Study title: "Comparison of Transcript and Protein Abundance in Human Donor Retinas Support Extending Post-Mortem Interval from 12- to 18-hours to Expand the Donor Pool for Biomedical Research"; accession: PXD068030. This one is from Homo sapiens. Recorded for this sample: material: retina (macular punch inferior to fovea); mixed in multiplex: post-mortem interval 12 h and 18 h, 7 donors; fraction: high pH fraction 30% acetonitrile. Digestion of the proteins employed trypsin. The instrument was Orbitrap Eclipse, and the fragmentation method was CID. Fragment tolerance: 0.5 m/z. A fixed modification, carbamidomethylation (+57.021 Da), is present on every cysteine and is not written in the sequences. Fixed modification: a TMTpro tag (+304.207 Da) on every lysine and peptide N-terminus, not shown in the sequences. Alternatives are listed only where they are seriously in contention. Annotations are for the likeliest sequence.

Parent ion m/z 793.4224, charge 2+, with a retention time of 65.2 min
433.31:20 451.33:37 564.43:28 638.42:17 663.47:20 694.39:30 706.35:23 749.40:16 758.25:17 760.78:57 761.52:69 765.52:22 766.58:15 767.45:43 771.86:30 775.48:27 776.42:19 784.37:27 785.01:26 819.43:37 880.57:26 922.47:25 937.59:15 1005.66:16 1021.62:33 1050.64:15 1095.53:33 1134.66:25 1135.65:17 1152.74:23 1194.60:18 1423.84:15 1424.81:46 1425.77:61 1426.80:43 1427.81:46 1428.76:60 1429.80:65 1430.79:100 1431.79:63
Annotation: 767.45 b4 | 819.43 y7 | 1095.53 y9 | 784.37 precursor-H2O++ | 880.57 b5 | 706.35 y6 | 1194.60 y10 | 638.42 b3 | 749.40 b4-H2O | 1050.64 b7 | 937.59 b6
Candidate: SVFEIGLCSNR
Estimated confidence: secure
Modified residues: only the fixed ones
Molecular formula: C62[13C]7H113N17[15N]2O21S
Calculated mass: 1584.8255 Da
Precursor error: +3.0 ppm
Explained intensity: 20%
Residues the ladder does not order: C8-R11